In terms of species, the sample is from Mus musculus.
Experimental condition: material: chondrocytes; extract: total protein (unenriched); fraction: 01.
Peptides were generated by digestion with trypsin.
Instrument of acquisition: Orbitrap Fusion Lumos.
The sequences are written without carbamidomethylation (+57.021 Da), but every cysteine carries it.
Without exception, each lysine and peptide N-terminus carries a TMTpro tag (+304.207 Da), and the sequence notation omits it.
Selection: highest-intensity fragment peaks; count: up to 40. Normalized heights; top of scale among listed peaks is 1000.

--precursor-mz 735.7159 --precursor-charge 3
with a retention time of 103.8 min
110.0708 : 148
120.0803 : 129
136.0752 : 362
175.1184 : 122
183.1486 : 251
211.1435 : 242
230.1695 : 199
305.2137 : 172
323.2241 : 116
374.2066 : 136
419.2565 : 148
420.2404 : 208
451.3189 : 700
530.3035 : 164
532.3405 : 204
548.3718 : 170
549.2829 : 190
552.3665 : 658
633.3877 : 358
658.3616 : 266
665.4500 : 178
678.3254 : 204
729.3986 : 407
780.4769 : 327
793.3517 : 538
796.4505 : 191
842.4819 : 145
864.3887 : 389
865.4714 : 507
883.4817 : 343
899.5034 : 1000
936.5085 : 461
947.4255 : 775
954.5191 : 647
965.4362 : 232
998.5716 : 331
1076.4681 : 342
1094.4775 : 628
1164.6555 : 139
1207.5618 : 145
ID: N[Deamidated]EEDATELVGLAQAVNAR, 98%
PTMs: deamidation on N1 | Molecular formula: C86[13C]7H154N24[15N]2O35 | Theoretical neutral mass: 2204.1245 Da | Precursor error: +0.6 ppm | Matched intensity: 49% | Order taken from the database: A14-A17
Peaks accounted for: 175.1184 y1, 530.3035 y5, 658.3616 y6, 729.3986 y7, 842.4819 y8, 899.5034 y9, 998.5716 y10, 420.2404 b1, 549.2829 b2, 678.3254 b3, 793.3517 b4, 864.3887 b5, 965.4362 b6, 1094.4775 b7, 1207.5618 b8, 947.4255 b6-H2O, 1076.4681 b7-H2O, 305.2137 tag ion